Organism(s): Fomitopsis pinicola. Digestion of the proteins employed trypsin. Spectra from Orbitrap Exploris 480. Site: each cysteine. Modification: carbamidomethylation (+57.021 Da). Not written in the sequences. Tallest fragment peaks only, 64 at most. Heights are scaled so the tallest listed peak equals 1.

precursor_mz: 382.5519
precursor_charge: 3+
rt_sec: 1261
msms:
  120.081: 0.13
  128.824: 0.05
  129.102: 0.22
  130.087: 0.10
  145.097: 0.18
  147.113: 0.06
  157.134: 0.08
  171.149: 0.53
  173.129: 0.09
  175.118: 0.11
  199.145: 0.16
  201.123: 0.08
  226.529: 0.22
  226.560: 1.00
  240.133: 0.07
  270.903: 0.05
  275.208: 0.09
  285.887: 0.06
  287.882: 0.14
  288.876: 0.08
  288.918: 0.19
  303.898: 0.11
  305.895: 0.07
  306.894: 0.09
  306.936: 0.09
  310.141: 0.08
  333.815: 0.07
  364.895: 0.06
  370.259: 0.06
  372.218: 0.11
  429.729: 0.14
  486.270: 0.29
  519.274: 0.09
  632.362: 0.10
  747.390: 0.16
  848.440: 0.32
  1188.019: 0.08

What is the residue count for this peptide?
10 residues.

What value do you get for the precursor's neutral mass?
1144.634 Da; that is (m/z − 1.00728) times 3.

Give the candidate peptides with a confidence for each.
- VVVTDLDEKK	confident, 99%

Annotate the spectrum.
171.149 -> a2, 848.440 -> y7, 129.102 -> y1-H2O, 199.145 -> b2, 747.390 -> y6, 632.362 -> y5, 130.087 -> y1-NH3, 519.274 -> y4, 275.208 -> y2, 147.113 -> y1

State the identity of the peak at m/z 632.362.
mz=632.362; ion=y5; description=the last 5 residues (LDEKK), charge 1+

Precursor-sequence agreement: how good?
Calculated m/z 382.5519 implies an error of -0.1 ppm.